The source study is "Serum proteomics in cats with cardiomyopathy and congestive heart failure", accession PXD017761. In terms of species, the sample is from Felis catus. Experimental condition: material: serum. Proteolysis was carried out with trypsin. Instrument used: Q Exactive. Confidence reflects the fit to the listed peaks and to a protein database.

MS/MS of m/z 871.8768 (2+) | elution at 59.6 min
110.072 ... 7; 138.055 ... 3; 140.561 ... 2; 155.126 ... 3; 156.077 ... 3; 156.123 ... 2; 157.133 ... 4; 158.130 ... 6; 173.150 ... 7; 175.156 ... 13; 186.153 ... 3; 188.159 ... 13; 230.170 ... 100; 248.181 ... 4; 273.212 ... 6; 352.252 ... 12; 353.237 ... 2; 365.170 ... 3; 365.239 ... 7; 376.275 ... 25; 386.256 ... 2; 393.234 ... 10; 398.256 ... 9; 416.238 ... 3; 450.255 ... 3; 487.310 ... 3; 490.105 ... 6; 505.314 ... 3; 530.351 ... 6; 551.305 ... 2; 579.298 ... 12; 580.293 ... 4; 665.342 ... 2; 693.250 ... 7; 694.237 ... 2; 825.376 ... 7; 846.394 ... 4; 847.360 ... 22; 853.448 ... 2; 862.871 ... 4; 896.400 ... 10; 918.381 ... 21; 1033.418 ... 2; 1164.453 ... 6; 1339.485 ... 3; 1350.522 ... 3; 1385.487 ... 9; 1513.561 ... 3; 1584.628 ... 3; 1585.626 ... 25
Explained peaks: 376.28 is y(1); 505.31 is y(2); 665.34 is y(3); 825.38 is y(4); 1033.42 is y(6); 1164.45 is y(7); 1350.52 is y(9); 393.23 is b(1); 450.26 is b(2); 579.30 is b(3); 918.38 is b(6); 487.31 is y(2)-H2O; 365.24 is a(1); 551.31 is a(3); 862.87 is p-H2O^2+; 230.17 is intact tag
Best candidate: (+229.16)-YGEMADC(+57.02)C(+57.02)EK(+229.16), carrying a sodium ion in place of a proton (+21.982 Da) at an undetermined site
Confidence in the match: probable, 90%
Protein's organism: Felis catus
Measured neutral mass: 1741.739 Da